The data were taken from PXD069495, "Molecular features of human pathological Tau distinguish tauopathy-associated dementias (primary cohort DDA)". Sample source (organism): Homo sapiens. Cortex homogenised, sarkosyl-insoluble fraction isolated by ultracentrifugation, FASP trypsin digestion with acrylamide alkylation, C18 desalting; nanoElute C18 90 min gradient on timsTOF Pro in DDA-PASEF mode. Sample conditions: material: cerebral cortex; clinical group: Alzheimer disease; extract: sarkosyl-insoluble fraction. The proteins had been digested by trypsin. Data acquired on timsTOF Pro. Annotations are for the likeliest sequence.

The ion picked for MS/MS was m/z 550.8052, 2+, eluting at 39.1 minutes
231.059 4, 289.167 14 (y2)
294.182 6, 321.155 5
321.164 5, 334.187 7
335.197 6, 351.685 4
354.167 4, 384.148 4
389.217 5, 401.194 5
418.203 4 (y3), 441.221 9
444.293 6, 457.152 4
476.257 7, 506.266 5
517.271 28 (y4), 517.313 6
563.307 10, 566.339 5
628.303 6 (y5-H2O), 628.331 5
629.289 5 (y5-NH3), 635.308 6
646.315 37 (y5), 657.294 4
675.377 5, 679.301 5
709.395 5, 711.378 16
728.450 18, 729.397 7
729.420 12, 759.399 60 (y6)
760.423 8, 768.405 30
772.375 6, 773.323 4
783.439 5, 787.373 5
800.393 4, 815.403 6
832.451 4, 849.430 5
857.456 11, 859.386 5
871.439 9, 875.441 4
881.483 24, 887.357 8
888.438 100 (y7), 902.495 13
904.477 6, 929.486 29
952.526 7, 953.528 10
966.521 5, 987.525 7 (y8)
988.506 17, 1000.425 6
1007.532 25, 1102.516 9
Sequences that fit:
1) IVELEVENR	99%
Modified residues: none; Formula: C47H81N13O17; Cleavages seen: 7 of 8; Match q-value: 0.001; Order taken from the database: N8-R9